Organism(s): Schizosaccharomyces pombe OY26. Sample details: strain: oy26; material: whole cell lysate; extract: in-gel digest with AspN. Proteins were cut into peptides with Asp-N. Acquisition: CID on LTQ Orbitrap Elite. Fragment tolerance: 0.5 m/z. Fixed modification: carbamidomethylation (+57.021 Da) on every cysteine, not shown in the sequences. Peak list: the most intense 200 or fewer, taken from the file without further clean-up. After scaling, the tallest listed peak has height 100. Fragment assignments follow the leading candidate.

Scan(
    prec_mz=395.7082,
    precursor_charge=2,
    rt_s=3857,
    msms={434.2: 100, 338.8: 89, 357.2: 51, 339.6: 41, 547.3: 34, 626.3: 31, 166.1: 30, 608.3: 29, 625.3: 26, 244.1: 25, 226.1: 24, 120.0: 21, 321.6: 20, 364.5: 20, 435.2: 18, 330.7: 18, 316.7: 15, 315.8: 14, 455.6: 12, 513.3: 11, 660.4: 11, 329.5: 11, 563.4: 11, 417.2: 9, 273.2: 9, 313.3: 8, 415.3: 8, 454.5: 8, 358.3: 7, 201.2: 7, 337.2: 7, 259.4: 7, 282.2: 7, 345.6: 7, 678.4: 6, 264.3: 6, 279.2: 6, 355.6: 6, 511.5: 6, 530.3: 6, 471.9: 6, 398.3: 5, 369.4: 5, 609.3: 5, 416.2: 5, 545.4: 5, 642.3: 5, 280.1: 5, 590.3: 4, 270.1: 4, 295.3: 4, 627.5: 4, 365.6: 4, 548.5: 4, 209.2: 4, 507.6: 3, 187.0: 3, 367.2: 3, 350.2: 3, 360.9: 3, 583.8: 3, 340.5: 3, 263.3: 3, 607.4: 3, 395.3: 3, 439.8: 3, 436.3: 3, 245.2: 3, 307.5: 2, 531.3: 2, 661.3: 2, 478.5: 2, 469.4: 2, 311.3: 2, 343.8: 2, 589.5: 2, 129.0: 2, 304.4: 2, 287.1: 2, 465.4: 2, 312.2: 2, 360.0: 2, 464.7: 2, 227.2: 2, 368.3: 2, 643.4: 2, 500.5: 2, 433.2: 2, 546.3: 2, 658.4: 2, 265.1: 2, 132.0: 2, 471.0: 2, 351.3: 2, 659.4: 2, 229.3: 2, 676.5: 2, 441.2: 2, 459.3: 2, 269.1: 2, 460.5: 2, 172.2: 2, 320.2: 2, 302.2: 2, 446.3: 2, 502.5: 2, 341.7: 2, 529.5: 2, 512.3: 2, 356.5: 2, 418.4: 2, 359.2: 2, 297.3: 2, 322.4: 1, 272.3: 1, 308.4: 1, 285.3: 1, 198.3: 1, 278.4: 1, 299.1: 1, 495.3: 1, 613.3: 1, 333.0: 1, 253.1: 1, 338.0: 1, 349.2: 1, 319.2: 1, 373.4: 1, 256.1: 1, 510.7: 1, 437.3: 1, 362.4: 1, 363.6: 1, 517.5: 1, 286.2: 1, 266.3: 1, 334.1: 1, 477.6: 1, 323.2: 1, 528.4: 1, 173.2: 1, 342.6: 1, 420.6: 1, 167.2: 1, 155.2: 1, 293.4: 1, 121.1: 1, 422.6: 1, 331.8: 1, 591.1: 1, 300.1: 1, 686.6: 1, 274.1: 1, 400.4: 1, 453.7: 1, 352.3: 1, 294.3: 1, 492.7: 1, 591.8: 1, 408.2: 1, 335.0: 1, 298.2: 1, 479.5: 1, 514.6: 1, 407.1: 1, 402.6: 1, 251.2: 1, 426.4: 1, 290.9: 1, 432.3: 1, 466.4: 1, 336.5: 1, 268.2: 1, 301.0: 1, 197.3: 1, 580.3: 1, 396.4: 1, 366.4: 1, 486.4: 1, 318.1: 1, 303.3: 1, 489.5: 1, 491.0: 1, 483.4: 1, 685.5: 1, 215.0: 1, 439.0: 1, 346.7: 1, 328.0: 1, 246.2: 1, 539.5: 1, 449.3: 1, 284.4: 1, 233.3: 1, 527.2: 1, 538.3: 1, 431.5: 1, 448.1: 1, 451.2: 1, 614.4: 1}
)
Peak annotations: 166.1 y1, 337.2 y3, 434.2 y4, 547.3 y5, 244.1 b2, 357.2 b3, 625.3 b6, 313.3 b6(2+), 417.2 y4-NH3, 530.3 y5-NH3, 226.1 b2-H2O, 607.4 b6-H2O, 608.3 b6-NH3, 120.0 F immonium, 358.3 b3 M+1, 435.2 y4 M+1, 531.3 y5-NH3 M+1, 548.5 y5 M+1, 609.3 b6-NH3 M+1
Top candidate: DKLPGNF, 0.98
PTMs: none
Theoretical neutral mass: 789.4021 Da
Precursor error: -0.3 ppm
Intensity explained: 38%
Cleavages seen: 4 of 6
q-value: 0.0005
From protein: N-acetyltransferase ats1 (ats1, P79081)
Protein positions: 162-168
Precursor neutral mass: 789.402 Da